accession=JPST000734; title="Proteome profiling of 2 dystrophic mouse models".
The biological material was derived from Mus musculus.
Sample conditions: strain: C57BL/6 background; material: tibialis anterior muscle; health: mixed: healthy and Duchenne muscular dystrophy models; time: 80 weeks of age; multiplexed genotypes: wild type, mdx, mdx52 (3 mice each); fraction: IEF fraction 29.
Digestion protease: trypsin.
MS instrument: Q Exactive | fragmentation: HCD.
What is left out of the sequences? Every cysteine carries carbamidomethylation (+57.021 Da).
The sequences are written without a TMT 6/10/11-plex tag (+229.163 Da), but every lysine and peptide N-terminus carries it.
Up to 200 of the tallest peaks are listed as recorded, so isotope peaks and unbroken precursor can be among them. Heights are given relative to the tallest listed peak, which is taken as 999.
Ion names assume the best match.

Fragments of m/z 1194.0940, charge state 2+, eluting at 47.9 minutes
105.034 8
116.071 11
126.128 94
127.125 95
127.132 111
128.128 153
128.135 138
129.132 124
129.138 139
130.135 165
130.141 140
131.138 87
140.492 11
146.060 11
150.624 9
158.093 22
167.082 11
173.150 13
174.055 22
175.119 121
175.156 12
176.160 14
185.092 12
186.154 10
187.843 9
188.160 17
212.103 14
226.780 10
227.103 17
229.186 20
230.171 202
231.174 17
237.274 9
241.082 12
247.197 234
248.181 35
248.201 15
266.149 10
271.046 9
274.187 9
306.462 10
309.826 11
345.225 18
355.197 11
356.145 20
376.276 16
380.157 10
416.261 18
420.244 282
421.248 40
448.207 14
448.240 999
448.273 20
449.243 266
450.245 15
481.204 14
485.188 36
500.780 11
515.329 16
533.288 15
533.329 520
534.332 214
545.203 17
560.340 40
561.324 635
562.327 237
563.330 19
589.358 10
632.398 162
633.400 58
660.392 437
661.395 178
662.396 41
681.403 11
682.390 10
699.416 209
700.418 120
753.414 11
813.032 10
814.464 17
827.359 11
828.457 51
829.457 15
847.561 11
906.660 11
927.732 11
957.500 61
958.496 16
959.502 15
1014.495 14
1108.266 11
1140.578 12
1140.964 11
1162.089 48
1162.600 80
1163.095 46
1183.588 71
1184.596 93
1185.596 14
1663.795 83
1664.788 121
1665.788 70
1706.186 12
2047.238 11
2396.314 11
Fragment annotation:
- 175.119: y(1) +R
- 274.187: y(2) +V
- 345.225: y(3) +A
- 416.261: y(4) +A
- 515.329: y(5) +V
- 699.416: y(7) +PS
- 828.457: y(8) +E
- 957.500: y(9) +E
- 1183.588: y(11) +PE
- 448.240: b(1) +W(diox)
- 561.324: b(2) +I
- 660.392: b(3) +V
- 814.464: b(5) +PG
- 158.093: y(1)-NH3
- 681.403: y(7)-H2O
- 682.390: y(7)-NH3
- 1663.795: y(17)-CH4SO
- 420.244: a(1)
- 533.329: a(2)
- 632.398: a(3)
- 1162.089: precursor-CH4SO++
- 167.082: internal PS-H2O
- 185.092: internal PS
- 212.103: internal PGG
- 227.103: internal EP
- 355.197: internal PSVA
- 356.145: internal EPE
- 485.188: internal EPEE
- 545.203: internal PGGGM(ox)E
- 230.171: whole tag
- 126.128: tag reporter
- 127.125: tag reporter
- 127.132: tag reporter
- 128.128: tag reporter
- 128.135: tag reporter
- 129.132: tag reporter
- 129.138: tag reporter
- 130.135: tag reporter
- 130.141: tag reporter
- 131.138: tag reporter
- 231.174: whole tag 13C
- 421.248: a(1) 13C
- 449.243: b(1) 13C
- 450.245: b(1) 13C2
- 534.332: a(2) 13C
- 562.327: b(2) 13C
- 563.330: b(2) 13C2
- 633.400: a(3) 13C
- 661.395: b(3) 13C
- 662.396: b(3) 13C2
- 700.418: y(7) 13C
- 829.457: y(8) 13C
- 958.496: y(9) 13C
- 959.502: y(9) 13C2
- 1162.600: precursor-CH4SO++ 13C
- 1163.095: precursor-CH4SO++ 13C2
- 1184.596: y(11) 13C
- 1185.596: y(11) 13C2
- 1664.788: y(17)-CH4SO 13C
- 1665.788: y(17)-CH4SO 13C2
Best hit: W(diox)IVPGGGM(ox)EPEEEPSVAAVR
Probability: 85%
Mods: dioxidation on W1 and oxidation on M8
Formula: C101[13C]4H164N25[15N]O35S
Calculated monoisotopic mass: 2386.1678 Da
Mass error: +2.4 ppm
Neutral mass: 2386.173 Da
Order not fixed by the main ion series: P4-G5, G6-E9, P10-E11, P14-S15